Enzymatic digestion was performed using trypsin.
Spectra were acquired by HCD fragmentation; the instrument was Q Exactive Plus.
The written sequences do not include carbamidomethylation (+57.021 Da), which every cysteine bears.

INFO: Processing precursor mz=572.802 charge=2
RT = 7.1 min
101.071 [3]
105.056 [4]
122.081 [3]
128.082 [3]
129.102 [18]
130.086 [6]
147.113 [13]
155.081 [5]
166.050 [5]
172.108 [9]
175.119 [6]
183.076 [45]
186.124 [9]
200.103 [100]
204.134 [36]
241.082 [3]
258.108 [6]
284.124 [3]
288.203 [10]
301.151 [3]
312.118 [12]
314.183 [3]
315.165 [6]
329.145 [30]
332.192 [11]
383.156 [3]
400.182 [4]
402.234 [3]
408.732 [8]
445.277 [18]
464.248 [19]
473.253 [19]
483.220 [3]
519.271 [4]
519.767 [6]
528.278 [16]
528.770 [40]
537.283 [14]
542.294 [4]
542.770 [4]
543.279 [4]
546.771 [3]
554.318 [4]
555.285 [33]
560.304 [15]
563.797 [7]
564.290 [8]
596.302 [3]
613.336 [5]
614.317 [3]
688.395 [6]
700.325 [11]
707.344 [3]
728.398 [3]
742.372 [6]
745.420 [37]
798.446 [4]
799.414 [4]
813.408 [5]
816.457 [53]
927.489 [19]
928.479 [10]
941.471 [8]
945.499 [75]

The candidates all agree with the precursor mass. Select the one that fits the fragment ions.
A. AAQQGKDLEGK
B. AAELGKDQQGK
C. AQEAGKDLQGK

C

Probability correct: 0.99
Fragment matches: 101.071 -> imm. Q, 129.102 -> y1-H2O, 130.086 -> y1-NH3, 147.113 -> y1, 172.108 -> a2, 183.076 -> b2-NH3, 186.124 -> y2-H2O, 200.103 -> b2, 204.134 -> y2, 258.108 -> internal QE, 301.151 -> a3, 312.118 -> b3-NH3, 314.183 -> y3-H2O, 315.165 -> y3-NH3, 329.145 -> b3, 332.192 -> y3, 383.156 -> b4-NH3, 400.182 -> b4, 408.732 -> y8++, 445.277 -> y4, 464.248 -> y9-H2O++, 473.253 -> y9++, 528.278 -> y10-H2O++, 528.770 -> y10-NH3++, 537.283 -> y10++, 542.294 -> y5-H2O, 543.279 -> y5-NH3, 560.304 -> y5, 563.797 -> p-H2O++, 564.290 -> p-NH3++, 688.395 -> y6, 700.325 -> b7, 728.398 -> y7-NH3, 745.420 -> y7, 798.446 -> y8-H2O, 813.408 -> b8, 816.457 -> y8, 927.489 -> y9-H2O, 928.479 -> y9-NH3, 941.471 -> b9, 945.499 -> y9